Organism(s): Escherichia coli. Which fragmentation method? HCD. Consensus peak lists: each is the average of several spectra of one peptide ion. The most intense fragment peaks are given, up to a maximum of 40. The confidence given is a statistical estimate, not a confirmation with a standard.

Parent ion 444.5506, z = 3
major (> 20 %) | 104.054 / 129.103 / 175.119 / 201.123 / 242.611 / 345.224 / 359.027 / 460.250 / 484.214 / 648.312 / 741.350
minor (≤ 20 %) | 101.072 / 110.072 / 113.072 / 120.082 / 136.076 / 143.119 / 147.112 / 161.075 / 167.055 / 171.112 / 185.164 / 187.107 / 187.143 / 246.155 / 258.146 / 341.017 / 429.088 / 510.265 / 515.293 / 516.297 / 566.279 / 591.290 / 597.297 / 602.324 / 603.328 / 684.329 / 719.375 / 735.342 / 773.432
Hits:
- PRDDLSGMDVAR | 99%
Mods: none | Explained intensity: 58% | Bonds covered: 8 of 11 | Organism: Escherichia coli
Peak assignments: 175.119 is y1 | 246.155 is y2 | 345.224 is y3 | 460.250 is y4 | 591.290 is y5 | 648.312 is y6 | 735.342 is y7 | 484.214 is b4 | 242.611 is b4 2+ | 597.297 is b5 | 684.329 is b6 | 741.350 is b7 | 143.119 is VA-CO internal | 171.112 is VA internal | 201.123 is LS internal | 258.146 is LSG internal | 104.054 is imm M